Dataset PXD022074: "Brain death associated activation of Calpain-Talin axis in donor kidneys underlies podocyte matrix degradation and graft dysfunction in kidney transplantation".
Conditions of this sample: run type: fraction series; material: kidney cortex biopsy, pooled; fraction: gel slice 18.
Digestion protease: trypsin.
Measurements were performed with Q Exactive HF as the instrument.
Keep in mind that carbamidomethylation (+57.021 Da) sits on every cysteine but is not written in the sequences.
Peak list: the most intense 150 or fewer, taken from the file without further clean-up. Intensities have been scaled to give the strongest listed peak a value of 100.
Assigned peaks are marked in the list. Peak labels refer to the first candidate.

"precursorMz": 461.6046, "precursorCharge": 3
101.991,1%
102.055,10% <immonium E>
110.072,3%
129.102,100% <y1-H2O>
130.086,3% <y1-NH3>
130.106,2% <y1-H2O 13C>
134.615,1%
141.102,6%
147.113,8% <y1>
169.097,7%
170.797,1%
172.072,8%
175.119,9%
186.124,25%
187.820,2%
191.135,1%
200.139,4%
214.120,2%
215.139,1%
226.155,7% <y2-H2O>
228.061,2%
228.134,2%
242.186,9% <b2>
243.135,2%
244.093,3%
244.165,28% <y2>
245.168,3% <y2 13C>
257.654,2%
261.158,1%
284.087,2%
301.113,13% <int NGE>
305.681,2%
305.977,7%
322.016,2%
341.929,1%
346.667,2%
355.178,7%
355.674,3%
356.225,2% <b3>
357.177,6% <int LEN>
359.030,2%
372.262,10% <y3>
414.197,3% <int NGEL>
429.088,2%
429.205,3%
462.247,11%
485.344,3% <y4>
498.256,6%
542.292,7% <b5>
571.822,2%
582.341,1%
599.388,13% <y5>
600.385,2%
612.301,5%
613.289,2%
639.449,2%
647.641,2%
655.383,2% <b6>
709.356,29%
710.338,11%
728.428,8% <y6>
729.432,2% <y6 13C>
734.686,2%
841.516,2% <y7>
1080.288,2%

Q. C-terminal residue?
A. K = lysine.

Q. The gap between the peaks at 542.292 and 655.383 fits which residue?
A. The match is leucine or isoleucine (L/I): gap 113.091, residue mass 113.084.

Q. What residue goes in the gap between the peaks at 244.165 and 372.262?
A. The gap amounts to 128.097; the matching residue is lysine (K) at residue mass 128.095.

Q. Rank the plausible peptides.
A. LKNGELENIKPK
Match probability: 99%
Other possibilities: nothing close